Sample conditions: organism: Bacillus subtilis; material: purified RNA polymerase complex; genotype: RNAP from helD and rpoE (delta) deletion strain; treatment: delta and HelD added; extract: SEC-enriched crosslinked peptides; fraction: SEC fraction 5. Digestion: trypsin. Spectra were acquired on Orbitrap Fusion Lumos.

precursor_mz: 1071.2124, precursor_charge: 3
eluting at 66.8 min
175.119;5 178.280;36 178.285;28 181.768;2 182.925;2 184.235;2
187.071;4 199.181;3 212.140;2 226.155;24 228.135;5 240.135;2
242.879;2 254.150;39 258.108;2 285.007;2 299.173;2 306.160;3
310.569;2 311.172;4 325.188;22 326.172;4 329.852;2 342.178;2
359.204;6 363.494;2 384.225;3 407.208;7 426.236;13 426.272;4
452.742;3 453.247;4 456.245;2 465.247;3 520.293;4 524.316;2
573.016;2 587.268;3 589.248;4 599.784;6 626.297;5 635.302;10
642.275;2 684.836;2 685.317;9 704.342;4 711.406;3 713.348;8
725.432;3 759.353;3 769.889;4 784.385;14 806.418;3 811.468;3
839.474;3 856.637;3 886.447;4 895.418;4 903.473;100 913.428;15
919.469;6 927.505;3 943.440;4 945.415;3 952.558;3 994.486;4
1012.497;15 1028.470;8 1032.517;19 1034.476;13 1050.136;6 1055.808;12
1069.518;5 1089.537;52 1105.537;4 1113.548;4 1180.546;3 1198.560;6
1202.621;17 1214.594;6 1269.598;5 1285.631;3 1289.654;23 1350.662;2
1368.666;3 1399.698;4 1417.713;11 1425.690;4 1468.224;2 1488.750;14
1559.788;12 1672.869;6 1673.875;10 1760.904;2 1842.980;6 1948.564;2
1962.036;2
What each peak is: y1 = 175.119, b2 = 228.135, GEA internal = 258.108, b3 = 299.173, y2 = 306.160, IAAQ internal = 384.225, y3 = 407.208, y4 = 520.293, y7 = 806.418, y8-NH3 = 886.447, y8 = 903.473, y9 = 1032.517, y10 = 1089.537, y11 = 1202.621, y12 = 1289.654, y13-H2O = 1399.698, y13 = 1417.713, y14 = 1488.750, y15 = 1559.788, y16 = 1672.869, y16 13C = 1673.875, y18 = 1842.980
Candidate: NLATGNDVEVGEAVGIIAAQSIGEPGTQLTMR
Confidence: confident
Chemical formula: C135H227N39O49S; Calculated monoisotopic mass: 3210.6191 Da; Error: -1.1 ppm; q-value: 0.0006; Measured neutral mass: 3210.615 Da; Order not fixed by the main ion series: N1-L2, T4-V14, G15-I16, G26-Q28